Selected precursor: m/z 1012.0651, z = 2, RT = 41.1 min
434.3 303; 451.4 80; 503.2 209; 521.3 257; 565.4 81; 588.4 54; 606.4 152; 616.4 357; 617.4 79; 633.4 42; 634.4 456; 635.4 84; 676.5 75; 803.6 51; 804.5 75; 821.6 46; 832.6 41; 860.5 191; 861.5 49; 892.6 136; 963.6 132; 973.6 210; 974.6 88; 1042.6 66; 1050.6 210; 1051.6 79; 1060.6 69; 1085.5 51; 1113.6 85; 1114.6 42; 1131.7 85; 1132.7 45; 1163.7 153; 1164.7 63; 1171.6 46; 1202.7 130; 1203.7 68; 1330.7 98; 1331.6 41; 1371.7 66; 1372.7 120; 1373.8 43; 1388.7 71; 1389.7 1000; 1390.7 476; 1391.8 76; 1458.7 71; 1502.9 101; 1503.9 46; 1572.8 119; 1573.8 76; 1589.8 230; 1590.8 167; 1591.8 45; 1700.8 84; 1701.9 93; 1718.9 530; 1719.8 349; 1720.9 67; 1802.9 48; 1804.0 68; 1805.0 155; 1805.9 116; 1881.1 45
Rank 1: [+304.2054]-ESLPELSAAQQNK[+304.2054] (0.99)
Mods: an iTRAQ 8-plex tag on the N-terminus and an iTRAQ 8-plex tag on K13; Chemical formula: C73[13C]14H147N23[15N]2O29; Precursor mass error: -2.5 ppm; Matched intensity: 76%; Backbone bonds with an ion: 11 of 12; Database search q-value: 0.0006; Protein: COP9 (Constitutive photomorphogenic) homolog, subunit 7b (Arabidopsis thaliana) (Predicted), isoform CRA_b (Cops7b, A6JWJ3); Residues: 141-153
Peak annotations:
- b1, 434.3
- y1, 451.4
- b2-H2O, 503.2
- b2, 521.3
- y2, 565.4
- a3, 606.4
- b3-H2O, 616.4
- b3, 634.4
- b3 isotope, 635.4
- y3-NH3, 676.5
- y4-H2O, 803.6
- y4-NH3, 804.5
- y4, 821.6
- b5, 860.5
- b5 isotope, 861.5
- y5, 892.6
- y6, 963.6
- b6, 973.6
- b6 isotope, 974.6
- b7-H2O, 1042.6
- y7, 1050.6
- y7 isotope, 1051.6
- b7, 1060.6
- b8-H2O, 1113.6
- b8, 1131.7
- b8 isotope, 1132.7
- y8, 1163.7
- y8 isotope, 1164.7
- b9, 1202.7
- b9 isotope, 1203.7
- b10, 1330.7
- b10 isotope, 1331.6
- y10-H2O, 1371.7
- y10-NH3, 1372.7
- y10-NH3 isotope, 1373.8
- y10, 1389.7
- y10 isotope, 1390.7
- b11, 1458.7
- y11, 1502.9
- y11 isotope, 1503.9
- b12, 1572.8
- b12 isotope, 1573.8
- y12, 1589.8
- y12 isotope, 1590.8

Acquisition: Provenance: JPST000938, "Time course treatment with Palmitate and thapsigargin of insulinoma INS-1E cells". In terms of species, the sample is from Rattus rattus. Recorded for this sample: material: INS-1E insulinoma cells; strain: INS-1E. Proteolytic enzyme: trypsin. Acquisition details: instrument LTQ Orbitrap Velos, fragmentation CID. The fragment scans are low resolution (about ±0.5 m/z).